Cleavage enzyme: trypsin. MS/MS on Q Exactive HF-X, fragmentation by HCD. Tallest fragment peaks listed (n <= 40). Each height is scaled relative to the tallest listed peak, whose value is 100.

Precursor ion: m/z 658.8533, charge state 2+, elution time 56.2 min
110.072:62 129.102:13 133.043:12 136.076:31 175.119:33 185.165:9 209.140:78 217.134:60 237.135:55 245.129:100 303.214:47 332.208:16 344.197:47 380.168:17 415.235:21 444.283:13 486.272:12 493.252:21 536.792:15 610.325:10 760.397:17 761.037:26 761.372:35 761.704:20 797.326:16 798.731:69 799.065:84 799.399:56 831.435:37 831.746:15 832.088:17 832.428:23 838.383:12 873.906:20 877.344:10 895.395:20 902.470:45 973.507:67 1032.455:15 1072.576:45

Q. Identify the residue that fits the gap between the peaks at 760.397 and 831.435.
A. A residue mass of 71.037, that of alanine (A), matches the observed gap of 71.038.

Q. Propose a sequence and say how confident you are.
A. PFVAAANIDDKR
Probability: 0.99

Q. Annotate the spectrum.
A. 175.119 = y1, 217.134 = a2, 245.129 = b2, 303.214 = y2, 344.197 = b3, 415.235 = b4, 486.272 = b5, 536.792 = y10^2, 610.325 = y11^2, 760.397 = y6, 831.435 = y7, 902.470 = y8, 973.507 = y9, 1072.576 = y10

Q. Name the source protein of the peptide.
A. PDZ and LIM domain protein 3 (Pdlim3, O70209), residues 125 to 136.

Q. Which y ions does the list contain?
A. y1, y2, y6, y7, y8, y9, y10 and y11.

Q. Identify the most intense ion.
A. You are looking at b2 at m/z 245.129, which corresponds to the first 2 residues (PF), charge 1+.

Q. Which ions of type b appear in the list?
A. b2, b3, b4 and b5.